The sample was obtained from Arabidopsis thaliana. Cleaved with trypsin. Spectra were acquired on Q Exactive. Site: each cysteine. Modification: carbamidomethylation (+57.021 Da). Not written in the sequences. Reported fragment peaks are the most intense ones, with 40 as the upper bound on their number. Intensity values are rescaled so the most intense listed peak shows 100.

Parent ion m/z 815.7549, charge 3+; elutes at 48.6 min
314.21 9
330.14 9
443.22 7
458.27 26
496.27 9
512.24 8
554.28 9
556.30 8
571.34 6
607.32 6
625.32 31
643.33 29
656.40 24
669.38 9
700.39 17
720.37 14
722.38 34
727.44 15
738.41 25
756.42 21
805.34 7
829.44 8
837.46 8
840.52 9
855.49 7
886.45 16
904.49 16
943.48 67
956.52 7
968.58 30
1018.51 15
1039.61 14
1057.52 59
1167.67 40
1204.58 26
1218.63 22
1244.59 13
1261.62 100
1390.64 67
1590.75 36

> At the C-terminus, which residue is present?
K (lysine).

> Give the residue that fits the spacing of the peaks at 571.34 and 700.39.
The observed gap, 129.05, agrees with the residue mass of glutamate (E), 129.04.

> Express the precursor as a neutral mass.
In daltons, 2444.243, from (m/z − 1.00728) × 3.

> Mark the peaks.
| m/z | ion |
|---|---|
| 458.27 | y4 |
| 571.34 | y5 |
| 700.39 | y6 |
| 829.44 | y7 |
| 886.45 | y8 |
| 943.48 | y9 |
| 1057.52 | y10 |
| 1204.58 | y11 |
| 1261.62 | y12 |
| 1390.64 | y13 |
| 1590.75 | y15 |
| 314.21 | b3 |
| 643.33 | b6 |
| 756.42 | b7 |
| 855.49 | b8 |
| 956.52 | b9 |
| 1244.59 | y12-NH3 |
| 554.28 | b5-H2O |
| 625.32 | b6-H2O |
| 738.41 | b7-H2O |
| 837.46 | b8-H2O |
| 443.22 | IEEA internal |

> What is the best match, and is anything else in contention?
1. SIIEEALVTVEGFNGGEEIDPVK (prob. 0.99)

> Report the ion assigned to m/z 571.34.
m/z 571.34 = y5; the last 5 residues (IDPVK), charge 1+.

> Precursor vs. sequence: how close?
Theoretical m/z 815.7514; mass error +4.3 ppm.